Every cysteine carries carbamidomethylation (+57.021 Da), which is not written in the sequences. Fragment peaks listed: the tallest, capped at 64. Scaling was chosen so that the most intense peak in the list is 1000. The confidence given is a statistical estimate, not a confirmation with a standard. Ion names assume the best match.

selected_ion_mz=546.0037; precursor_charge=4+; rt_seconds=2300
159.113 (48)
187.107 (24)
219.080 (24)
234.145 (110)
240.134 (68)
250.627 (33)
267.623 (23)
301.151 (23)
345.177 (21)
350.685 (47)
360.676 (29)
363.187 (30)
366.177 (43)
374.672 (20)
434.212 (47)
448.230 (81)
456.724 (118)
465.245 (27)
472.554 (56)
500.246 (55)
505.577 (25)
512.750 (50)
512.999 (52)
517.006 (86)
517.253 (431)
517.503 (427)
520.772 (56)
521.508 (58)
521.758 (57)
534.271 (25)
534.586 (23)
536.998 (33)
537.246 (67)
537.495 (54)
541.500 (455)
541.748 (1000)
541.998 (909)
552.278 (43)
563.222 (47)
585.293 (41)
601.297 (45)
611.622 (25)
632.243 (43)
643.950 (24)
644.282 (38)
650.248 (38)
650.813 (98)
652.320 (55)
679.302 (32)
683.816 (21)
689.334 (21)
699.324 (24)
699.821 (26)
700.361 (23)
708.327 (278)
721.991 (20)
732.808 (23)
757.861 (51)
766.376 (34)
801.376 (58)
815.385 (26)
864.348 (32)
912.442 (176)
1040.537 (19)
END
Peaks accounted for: y2 234.145; y3 363.187; y4 500.246; y4²⁺ 250.627; y5 601.297; y5²⁺ 301.151; y6 700.361; y6²⁺ 350.685; y7 815.385; y8 912.442; y8²⁺ 456.724; y9 1040.537; y9²⁺ 520.772; y10²⁺ 585.293; y11²⁺ 650.813; y11³⁺ 434.212; y12²⁺ 708.327; y12³⁺ 472.554; y13²⁺ 757.861; y13³⁺ 505.577; y14²⁺ 801.376; y14³⁺ 534.586; y3-H2O 345.177; y12-H2O²⁺ 699.324; b5-NH3 563.222; b6-NH3 650.248; b7-H2O²⁺ 374.672; b8-NH3 864.348; b13-NH3²⁺ 732.808; precursor-H3PO4⁴⁺ 521.508; precursor-H2O⁴⁺ 541.500; precursor-NH3⁴⁺ 541.748; int(VS-CO) 159.113; int(VS) 187.107; int(PDVTHE) 679.302; precursor-H3PO4⁴⁺ isotope 521.758; precursor-NH3⁴⁺ isotope 541.998; y12-H2O²⁺ isotope 699.821
Ranked matches: {"QGS[+79.9663]KVSVDMEKPDVTHESK": "almost certain, 98%"}
Modifications: phosphorylation on S3
Elemental formula: C87H146N25O36PS
Calculated mass: 2179.9821 Da
Intensity explained: 70%
Bond coverage: 13 of 18
Precursor neutral mass: 2179.986 Da
Order not fixed by the main ion series: Q1-V5, S18-K19

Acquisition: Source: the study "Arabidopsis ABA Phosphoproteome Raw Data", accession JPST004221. The sample was prepared from Arabidopsis thaliana. Sample details: strain: Col-0; genotype: wild type; material: root; treatment: abscisic acid (ABA); dose: 50 µM; time: 0 min; extract: phosphopeptide enrichment (HAMMOC). Protease: trypsin. MS instrument: Q Exactive | fragmentation: HCD.